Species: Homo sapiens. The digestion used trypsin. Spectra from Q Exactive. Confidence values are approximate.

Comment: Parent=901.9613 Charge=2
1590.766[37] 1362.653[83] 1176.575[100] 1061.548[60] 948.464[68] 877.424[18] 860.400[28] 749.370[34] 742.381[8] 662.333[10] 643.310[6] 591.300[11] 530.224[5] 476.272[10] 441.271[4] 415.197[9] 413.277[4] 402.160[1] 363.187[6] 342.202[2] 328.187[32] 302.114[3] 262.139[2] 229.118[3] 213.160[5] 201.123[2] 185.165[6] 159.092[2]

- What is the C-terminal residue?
  K, that is, lysine.

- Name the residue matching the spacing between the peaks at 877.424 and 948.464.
  The separation is 71.040, consistent with alanine (A) at residue mass 71.037.

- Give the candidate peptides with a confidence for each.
  VIDLWDLAQSAN(+0.98)LTDK
Probability: 99%

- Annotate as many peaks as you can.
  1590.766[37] [y14] 1362.653[83] [y12] 1176.575[100] [y11] 1061.548[60] [y10] 948.464[68] [y9] 877.424[18] [y8] 860.400[28] [y8-NH3] 749.370[34] [y7] 742.381[8] [b6] 662.333[10] [y6] 643.310[6] [?] 591.300[11] [y5] 530.224[5] [int DLWD] 476.272[10] [y4] 441.271[4] [b4] 415.197[9] [int DLW] 413.277[4] [a4] 402.160[1] [int QSAN(+0.98)] 363.187[6] [y3] 342.202[2] [int IDL] 328.187[32] [b3] 302.114[3] [int WD] 262.139[2] [y2] 229.118[3] [int ID] 213.160[5] [b2] 201.123[2] [int ID-CO] 185.165[6] [a2] 159.092[2] [immonium W]

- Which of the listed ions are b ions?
  b2, b3, b4 and b6.